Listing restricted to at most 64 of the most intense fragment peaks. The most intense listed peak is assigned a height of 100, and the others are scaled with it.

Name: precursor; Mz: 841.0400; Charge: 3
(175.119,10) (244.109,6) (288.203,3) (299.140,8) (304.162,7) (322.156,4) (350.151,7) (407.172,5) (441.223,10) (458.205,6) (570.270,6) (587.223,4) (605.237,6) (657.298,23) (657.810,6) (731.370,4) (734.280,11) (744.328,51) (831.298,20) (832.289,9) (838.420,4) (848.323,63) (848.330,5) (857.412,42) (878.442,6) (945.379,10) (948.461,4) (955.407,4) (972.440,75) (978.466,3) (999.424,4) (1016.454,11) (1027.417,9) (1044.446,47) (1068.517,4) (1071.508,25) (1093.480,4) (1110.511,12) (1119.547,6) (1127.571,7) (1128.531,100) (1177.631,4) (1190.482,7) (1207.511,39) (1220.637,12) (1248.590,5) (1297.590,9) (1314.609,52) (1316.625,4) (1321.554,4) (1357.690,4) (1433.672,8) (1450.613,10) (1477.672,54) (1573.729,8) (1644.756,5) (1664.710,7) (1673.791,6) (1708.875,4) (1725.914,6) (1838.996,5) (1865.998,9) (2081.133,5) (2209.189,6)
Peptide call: C(pyrocam)GEKFENPVYWGVDLSSEHER
Confidence in the match: leaning, 70%
Close rivals: something unlisted, doubtful, 30%
Ions assigned: 175.119 [y1]; 244.109 [int(WG)]; 304.162 [y2]; 322.156 [int(YW-CO)]; 350.151 [int(YW)]; 407.172 [int(YWG)]; 441.223 [y3]; 458.205 [int(WGVD)]; 587.223 [b5-H2O]; 605.237 [b5]; 657.298 [y5]; 657.810 [y11²⁺]; 734.280 [b6]; 744.328 [y6]; 831.298 [b7-NH3]; 848.323 [b7]; 857.412 [y7]; 945.379 [b8]; 955.407 [y8-NH3]; 972.440 [y8]; 1016.454 [a9]; 1027.417 [b9-NH3]; 1044.446 [b9]; 1071.508 [y9]; 1110.511 [y10-H2O]; 1128.531 [y10]; 1190.482 [b10-NH3]; 1207.511 [b10]; 1297.590 [y11-NH3]; 1314.609 [y11]; 1450.613 [b12]; 1477.672 [y12]; 1664.710 [b14]; 1673.791 [y14]

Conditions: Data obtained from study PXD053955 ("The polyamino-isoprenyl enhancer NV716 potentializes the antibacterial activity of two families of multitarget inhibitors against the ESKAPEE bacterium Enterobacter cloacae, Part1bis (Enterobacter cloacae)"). The sample analysed here came from Enterobacter cloacae. Proteins were proteolysed with trypsin. Instrument = Q Exactive Plus. Multiply charged fragments may be listed at their singly charged m/z, since the data were charge-deconvoluted.